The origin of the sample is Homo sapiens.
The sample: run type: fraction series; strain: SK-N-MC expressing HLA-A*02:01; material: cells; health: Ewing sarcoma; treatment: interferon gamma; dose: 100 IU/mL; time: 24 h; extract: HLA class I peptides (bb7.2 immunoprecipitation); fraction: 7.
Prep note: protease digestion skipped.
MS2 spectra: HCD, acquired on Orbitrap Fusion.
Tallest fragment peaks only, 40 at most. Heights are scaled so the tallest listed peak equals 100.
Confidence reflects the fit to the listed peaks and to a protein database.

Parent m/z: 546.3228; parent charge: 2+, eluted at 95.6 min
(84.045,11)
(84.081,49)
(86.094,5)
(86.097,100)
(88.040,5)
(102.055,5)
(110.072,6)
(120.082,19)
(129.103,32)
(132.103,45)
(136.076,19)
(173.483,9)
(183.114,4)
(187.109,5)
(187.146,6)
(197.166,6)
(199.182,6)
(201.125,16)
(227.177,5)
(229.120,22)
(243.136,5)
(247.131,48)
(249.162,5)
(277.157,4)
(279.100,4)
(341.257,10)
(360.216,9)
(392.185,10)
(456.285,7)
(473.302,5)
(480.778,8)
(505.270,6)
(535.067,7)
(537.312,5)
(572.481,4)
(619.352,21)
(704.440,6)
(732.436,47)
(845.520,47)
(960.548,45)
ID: TLQIYLLDI 50%; or TLQIYLIDI 50%
Mass alone cannot separate the I and L versions.
Assignments for the leading candidate: {"86.097": "imm. L/I", "247.131": "y2", "845.520": "b7", "732.436": "b6", "132.103": "y1", "960.548": "b8", "229.120": "y2-H2O", "619.352": "b5", "136.076": "imm. Y", "84.045": "imm. Q-NH3", "360.216": "y3", "456.285": "b4", "187.146": "a2", "199.182": "int LL-CO", "505.270": "int YLLD", "704.440": "a6", "473.302": "y4", "227.177": "int LL", "88.040": "imm. D", "249.162": "int IY-CO", "277.157": "int IY"}